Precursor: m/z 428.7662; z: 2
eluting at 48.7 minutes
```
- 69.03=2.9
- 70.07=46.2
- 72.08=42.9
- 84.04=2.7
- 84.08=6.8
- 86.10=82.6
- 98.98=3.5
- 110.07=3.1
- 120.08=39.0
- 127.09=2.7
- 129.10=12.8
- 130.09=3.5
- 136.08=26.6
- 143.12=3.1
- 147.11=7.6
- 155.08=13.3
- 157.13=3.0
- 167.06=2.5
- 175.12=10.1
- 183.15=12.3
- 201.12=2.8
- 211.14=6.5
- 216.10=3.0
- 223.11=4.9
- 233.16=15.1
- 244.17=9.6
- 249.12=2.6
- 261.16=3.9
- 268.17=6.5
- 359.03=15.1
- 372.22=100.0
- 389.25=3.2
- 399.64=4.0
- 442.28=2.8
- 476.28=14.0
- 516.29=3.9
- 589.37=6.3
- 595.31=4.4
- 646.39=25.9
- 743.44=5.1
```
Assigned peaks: 372.22 [y7²⁺] | 86.10 [immonium L/I] | 70.07 [immonium P] | 646.39 [y6] | 476.28 [y4] | 155.08 [PG internal] | 183.15 [a2] | 175.12 [y1] | 211.14 [b2] | 268.17 [b3] | 589.37 [y5] | 743.44 [y7] | 389.25 [y3] | 201.12 [LS internal] | 127.09 [PG-CO internal]
Matches: {"LPGLSTIR": "almost certain, 99%"}
Modifications: none; Share of listed intensity explained: 60%; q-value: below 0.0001; Precursor neutral mass: 855.518 Da; Order not shown by the fragments: T6-I7

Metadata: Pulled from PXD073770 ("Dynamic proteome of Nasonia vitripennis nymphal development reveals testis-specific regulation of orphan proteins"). The sample was obtained from Nasonia vitripennis. Proteins were proteolysed with trypsin. The instrument used was Q Exactive HF.